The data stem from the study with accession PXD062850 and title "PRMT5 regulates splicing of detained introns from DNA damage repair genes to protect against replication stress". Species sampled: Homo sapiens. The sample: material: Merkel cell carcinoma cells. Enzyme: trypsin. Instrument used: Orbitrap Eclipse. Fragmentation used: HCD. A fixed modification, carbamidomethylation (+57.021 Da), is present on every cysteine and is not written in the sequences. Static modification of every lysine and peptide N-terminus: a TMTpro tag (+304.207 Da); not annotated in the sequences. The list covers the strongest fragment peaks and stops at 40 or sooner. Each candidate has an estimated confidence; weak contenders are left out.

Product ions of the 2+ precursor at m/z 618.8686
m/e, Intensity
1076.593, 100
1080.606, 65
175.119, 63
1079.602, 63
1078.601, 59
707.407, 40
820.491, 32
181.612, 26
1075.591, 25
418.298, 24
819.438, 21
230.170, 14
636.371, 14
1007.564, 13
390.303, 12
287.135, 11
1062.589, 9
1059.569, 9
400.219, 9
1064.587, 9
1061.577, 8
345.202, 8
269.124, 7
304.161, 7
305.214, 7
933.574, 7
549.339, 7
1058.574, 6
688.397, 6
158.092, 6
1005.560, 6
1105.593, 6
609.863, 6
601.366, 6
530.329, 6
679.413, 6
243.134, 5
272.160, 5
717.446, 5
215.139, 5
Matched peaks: 175.119 (y1), 304.161 (y2), 530.329 (y4), 601.366 (y5), 688.397 (y6), 819.438 (y7), 418.298 (b1), 549.339 (b2), 636.371 (b3), 707.407 (b4), 820.491 (b5), 933.574 (b6), 158.092 (y1-NH3), 287.135 (y2-NH3), 400.219 (y3-NH3), 390.303 (a1), 679.413 (a4), 609.863 (parent-H2O++), 272.160 (int SAL), 305.214 (tag ion)
Possible peptides:
1. IMSALLER (confident, 99%)
PTMs: only the fixed ones; Monoisotopic mass: 1235.7232 Da; Explained intensity: 40%; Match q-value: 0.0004; Protein: DGAT1/2-independent enzyme synthesizing storage lipids (TMEM68, Q96MH6); Position in protein: 315-322; Taxon: Homo sapiens; Order taken from the database: none